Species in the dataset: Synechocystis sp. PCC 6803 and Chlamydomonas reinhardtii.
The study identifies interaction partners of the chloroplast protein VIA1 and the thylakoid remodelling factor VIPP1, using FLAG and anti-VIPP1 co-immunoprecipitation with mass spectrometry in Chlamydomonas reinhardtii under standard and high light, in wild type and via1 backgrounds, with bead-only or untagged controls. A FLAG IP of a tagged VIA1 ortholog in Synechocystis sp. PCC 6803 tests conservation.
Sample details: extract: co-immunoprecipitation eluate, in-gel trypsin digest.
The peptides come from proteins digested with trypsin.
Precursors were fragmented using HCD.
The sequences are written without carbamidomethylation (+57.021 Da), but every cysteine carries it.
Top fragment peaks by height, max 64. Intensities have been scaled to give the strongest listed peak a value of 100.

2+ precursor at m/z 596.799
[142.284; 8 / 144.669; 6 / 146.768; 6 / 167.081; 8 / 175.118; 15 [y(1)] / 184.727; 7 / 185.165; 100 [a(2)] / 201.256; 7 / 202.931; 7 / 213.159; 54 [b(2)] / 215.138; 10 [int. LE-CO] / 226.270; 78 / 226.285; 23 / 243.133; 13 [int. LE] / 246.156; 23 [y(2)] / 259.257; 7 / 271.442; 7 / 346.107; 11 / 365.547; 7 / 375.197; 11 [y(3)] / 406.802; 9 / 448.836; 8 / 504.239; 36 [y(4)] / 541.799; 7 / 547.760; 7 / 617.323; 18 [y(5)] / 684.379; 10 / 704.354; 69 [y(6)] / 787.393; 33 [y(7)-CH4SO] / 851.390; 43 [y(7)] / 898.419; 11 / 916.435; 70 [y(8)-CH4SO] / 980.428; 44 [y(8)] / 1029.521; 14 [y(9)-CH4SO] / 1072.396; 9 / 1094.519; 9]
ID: VLEM(ox)SLEEAR 99%
PTMs: oxidation on M4 | Intensity explained: 69% | Bonds covered: 8 of 9 | From protein: Clp R domain-containing protein (CHLRE_43g760497v5, A0A2K3CMT5) | Residues: 160-169 | Observed mass: 1191.583 Da | Residues the ladder does not order: V1-L2